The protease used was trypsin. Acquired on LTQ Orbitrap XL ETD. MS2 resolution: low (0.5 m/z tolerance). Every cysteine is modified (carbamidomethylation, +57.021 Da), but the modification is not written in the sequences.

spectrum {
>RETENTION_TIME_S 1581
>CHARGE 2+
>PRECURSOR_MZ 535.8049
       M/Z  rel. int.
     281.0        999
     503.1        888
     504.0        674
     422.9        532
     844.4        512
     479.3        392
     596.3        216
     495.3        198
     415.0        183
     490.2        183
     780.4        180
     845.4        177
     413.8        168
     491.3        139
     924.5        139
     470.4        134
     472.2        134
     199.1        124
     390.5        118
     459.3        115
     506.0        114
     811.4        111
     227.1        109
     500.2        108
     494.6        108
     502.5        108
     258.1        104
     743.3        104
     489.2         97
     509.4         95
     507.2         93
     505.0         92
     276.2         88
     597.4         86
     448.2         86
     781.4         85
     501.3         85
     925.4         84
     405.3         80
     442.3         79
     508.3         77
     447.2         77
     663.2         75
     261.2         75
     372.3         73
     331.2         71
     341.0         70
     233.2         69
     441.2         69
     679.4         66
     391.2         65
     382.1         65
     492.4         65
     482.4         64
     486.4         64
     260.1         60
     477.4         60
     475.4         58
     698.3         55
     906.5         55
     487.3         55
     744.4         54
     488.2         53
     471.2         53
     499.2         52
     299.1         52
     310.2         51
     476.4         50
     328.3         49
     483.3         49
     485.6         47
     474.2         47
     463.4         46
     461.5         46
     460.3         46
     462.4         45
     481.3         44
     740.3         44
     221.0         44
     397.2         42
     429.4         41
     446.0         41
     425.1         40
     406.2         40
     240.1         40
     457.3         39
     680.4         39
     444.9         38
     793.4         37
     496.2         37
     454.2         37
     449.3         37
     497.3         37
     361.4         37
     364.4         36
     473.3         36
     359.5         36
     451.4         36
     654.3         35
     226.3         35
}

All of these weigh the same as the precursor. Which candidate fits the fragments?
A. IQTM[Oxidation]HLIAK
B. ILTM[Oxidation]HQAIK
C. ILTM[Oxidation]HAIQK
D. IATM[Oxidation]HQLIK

B = ILTM[Oxidation]HQAIK. Matches among the b and y ions: 8 for A, 18 for B, 13 for C and 8 for D.

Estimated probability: 99%
Matched peaks:
a2	199.1
b2	227.1
y2	260.1
b3-H2O	310.2
b3	328.3
y3	331.2
y7²⁺	422.9
y4-NH3	442.3
y4	459.3
y4 13C	460.3
y8²⁺	479.3
y5	596.3
y5 13C	597.4
b6	740.3
y6	743.3
y6 13C	744.4
b7-H2O	793.4
b7	811.4
y7	844.4
y7 13C	845.4
b8-H2O	906.5
b8	924.5
b8 13C	925.4